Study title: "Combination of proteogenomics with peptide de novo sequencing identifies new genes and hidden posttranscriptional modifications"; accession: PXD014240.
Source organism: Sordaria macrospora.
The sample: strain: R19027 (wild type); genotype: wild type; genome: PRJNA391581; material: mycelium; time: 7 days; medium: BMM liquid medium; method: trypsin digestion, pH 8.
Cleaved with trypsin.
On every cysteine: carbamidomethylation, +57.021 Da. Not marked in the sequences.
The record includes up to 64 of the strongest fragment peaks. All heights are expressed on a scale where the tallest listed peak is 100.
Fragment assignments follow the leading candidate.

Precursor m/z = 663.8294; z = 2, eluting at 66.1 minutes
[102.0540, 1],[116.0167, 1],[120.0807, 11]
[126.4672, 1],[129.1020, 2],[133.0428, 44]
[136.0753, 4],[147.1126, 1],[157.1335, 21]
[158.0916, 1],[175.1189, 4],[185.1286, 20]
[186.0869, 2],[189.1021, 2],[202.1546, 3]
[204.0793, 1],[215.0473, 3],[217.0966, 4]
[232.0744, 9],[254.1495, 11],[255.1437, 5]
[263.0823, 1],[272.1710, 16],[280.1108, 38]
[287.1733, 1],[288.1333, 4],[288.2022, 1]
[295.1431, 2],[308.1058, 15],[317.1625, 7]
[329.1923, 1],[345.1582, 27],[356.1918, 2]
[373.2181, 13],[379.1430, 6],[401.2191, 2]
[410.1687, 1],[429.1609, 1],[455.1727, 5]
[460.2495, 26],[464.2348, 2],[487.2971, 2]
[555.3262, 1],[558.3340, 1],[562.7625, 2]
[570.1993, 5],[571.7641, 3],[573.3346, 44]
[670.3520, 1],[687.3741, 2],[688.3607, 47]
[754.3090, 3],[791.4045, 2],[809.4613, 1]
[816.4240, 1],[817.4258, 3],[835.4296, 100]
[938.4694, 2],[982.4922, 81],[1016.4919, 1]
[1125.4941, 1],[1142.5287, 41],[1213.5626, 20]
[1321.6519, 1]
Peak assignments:
  175.12 y1+
  272.17 y2+
  373.22 y3+
  460.25 y4+
  573.33 y5+
  287.17 y5++
  688.36 y6+
  835.43 y7+
  982.49 y8+
  1142.53 y9+
  571.76 y9++
  1213.56 y10+
  185.13 b2+
  345.16 b3+
  158.09 y1-NH3+
  255.14 y2-NH3+
  356.19 y3-NH3+
  555.33 y5-H2O+
  670.35 y6-H2O+
  817.43 y7-H2O+
  1125.49 y9-NH3+
  562.76 y9-H2O++
  157.13 a2+
  317.16 a3+
  204.08 int. AC-CO
  232.07 int. AC
  280.11 int. CF-CO
  295.14 int. FF
  308.11 int. CF
  379.14 int. ACF
  410.17 int. FFD
  455.17 int. CFF
  570.20 int. CFFD
  120.08 imm(F)
  133.04 imm(C(cam))
Interpretation: IACFFDLSTPR (confident, 99%)
Mods: only the fixed ones
Cleavages seen: 10 of 10
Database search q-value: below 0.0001
Observed mass: 1325.644 Da
Stretches of unproven order: none